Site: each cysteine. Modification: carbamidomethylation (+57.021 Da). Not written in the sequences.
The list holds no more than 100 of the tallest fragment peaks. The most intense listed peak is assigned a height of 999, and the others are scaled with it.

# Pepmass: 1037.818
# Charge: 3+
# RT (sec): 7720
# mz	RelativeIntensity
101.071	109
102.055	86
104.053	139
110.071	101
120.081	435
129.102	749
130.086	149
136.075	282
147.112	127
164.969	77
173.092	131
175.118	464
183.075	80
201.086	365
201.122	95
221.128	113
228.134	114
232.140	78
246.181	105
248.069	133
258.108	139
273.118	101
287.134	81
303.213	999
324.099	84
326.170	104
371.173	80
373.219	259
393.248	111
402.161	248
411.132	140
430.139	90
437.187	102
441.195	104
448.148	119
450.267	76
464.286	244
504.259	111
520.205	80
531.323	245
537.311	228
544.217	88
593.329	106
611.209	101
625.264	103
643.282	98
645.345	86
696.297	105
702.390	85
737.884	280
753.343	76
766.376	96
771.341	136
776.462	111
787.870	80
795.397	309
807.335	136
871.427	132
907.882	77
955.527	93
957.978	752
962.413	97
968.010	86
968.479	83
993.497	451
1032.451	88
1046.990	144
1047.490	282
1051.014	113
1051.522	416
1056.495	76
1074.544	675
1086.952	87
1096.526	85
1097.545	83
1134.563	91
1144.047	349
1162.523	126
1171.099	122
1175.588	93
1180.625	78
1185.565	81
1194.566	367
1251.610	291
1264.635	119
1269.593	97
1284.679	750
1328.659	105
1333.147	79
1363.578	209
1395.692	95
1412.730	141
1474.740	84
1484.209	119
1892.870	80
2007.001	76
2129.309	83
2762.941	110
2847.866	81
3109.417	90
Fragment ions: 175.118: y1 | 303.213: y2 | 531.323: y4 | 737.884: y13++ | 795.397: y14++ | 957.978: y17++ | 993.497: y18++ | 1051.014: y19++ | 1144.047: y20++ | 1194.566: y21++ | 201.086: b2 | 448.148: b4 | 611.209: b5 | 1185.565: y21-H2O++ | 183.075: b2-H2O | 430.139: b4-H2O | 807.335: b7-H2O | 173.092: a2 | 326.170: PLD internal | 411.132: SCY internal | 437.187: CYL internal | 441.195: PLDN(deam) internal | 102.055: immonium E | 110.071: immonium H | 136.075: immonium Y
Leading candidate: AESCYLTWDAPLDN(deam)GGSEITHYVIDKR
Confidence: confident, 99%
Modified residues: deamidation on N14
Theoretical neutral mass: 3110.4291 Da
Share of listed intensity explained: 36%
Bond coverage: 13 of 26
Protein: Titin (TTN, Q8WZ42)
Order not shown by the fragments: A1-E2, S3-C4, P11-D13, G15-V23, I24-D25

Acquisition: Species sampled: Homo sapiens. Proteolytic enzyme: trypsin. The technique used to fragment the peptides was HCD.